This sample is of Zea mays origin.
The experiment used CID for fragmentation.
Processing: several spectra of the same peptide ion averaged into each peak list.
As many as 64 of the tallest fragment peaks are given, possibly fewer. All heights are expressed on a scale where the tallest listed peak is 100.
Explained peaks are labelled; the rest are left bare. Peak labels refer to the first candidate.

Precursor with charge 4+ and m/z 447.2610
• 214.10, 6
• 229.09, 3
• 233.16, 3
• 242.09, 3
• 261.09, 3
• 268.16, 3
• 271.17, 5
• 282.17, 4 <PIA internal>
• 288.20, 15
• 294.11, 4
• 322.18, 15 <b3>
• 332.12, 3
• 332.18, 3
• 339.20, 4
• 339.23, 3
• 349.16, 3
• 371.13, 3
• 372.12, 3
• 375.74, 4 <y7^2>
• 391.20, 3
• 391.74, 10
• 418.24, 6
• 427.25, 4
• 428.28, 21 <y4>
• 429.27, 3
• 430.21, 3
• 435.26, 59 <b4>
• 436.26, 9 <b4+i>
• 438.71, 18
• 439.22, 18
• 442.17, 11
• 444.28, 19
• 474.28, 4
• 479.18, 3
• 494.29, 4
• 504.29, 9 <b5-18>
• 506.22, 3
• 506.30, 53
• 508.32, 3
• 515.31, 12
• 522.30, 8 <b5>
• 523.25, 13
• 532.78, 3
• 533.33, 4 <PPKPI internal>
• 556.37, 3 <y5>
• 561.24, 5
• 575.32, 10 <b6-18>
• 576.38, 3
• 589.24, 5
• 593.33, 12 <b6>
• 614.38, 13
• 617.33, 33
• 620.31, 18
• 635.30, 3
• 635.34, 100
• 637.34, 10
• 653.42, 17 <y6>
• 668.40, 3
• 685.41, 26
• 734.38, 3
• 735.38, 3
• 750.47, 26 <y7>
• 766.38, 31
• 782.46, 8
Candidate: AHLLSALQSDPPKPIAK
Conf.: 99%
Calculated monoisotopic mass: 1785.0149 Da | Matched intensity: 28% | Bonds covered: 8 of 16 | Residues the ladder does not order: A1-L3, L7-D10, P14-K17